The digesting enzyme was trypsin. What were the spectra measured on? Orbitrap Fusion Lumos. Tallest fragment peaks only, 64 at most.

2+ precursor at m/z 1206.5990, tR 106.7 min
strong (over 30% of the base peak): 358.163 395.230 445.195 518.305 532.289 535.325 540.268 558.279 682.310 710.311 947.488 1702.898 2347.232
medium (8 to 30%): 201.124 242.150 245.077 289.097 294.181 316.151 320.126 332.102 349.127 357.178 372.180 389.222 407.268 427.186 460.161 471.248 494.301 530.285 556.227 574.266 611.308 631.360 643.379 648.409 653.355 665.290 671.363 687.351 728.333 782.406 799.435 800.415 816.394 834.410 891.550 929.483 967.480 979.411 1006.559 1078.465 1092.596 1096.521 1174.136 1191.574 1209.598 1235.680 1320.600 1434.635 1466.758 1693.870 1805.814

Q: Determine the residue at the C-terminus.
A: K, that is, lysine.

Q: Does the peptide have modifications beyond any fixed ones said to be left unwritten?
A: Yes. Mods: carbamidomethylation on C3.

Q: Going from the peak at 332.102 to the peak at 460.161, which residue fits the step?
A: It works out to 128.059, which fits glutamine (Q) (residue mass 128.059).

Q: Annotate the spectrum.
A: y2 = 294.181; b3 = 332.102; LEGG internal = 357.178; LEE internal = 372.180; y3 = 395.230; b4 = 460.161; EELV internal = 471.248; y4 = 494.301; b5-NH3 = 556.227; PGDVLE internal = 611.308; a6 = 682.310; b6 = 710.311; b9 = 979.411; b10 = 1078.465; y10 = 1092.596; b11 = 1191.574; b12 = 1320.600; b14 = 1434.635; y16 = 1702.898; b17 = 1805.814

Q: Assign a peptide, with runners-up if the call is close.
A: GNC[+57.0215]QIHPGDVLEGGLEELVTFK 0.99